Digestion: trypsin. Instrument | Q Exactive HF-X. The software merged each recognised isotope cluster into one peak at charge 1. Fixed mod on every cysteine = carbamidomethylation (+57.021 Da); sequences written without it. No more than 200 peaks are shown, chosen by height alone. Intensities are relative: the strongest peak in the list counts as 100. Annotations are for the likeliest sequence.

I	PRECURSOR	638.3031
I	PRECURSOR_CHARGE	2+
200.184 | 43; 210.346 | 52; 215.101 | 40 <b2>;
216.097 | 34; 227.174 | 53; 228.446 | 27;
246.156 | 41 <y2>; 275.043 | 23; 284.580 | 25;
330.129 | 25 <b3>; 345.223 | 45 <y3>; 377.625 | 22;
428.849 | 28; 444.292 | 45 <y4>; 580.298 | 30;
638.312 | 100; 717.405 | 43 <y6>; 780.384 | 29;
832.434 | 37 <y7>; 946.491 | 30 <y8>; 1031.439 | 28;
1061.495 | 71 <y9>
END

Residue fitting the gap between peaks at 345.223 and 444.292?
A difference of 99.069 is observed; it matches valine (V), residue mass 99.068.

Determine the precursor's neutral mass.
1274.592 Da. Working: subtract the proton mass 1.00728 from the m/z, then multiply by 2.

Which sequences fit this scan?
1. DVDNDCLVVAR - 99%